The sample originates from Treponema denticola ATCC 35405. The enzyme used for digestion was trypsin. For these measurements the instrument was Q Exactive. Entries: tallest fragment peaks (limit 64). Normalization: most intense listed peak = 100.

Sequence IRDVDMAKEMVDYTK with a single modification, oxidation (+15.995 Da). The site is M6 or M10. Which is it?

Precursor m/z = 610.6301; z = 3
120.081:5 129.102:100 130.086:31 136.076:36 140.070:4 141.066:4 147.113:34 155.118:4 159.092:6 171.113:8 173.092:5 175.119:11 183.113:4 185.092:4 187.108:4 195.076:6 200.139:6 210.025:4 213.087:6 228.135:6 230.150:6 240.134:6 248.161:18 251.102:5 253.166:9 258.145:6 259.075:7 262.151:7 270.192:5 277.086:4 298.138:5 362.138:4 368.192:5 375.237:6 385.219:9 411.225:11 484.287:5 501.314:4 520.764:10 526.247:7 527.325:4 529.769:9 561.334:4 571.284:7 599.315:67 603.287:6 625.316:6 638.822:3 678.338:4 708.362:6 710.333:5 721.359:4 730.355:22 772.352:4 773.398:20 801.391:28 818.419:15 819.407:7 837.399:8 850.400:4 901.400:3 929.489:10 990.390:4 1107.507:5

Localization to M10 is in line with b6 at 730.355, b7 at 801.391 and b8 at 929.489; localization to M6 is not. The residue carrying it is M10: IRDVDMAKEM[+15.9949]VDYTK.

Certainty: very strong
Annotation:
129.102	y1-H2O
130.086	y1-NH3
136.076	Imm-Y
147.113	y1
200.139	internal AK
230.150	y2-H2O
240.134	internal KE-H2O
248.161	y2
253.166	b2-NH3
258.145	internal KE
259.075	internal EM[+15.9949]-H2O
270.192	b2
277.086	internal EM[+15.9949]
362.138	internal M[+15.9949]VD
368.192	b3-NH3
385.219	b3
411.225	y3
484.287	b4
520.764	b9-H2O++
526.247	y4
529.769	b9++
599.315	b5
603.287	b10++
625.316	y5
710.333	b12++
730.355	b6
772.352	y6
773.398	a7
801.391	b7
837.399	y7-CH4SO
901.400	y7
929.489	b8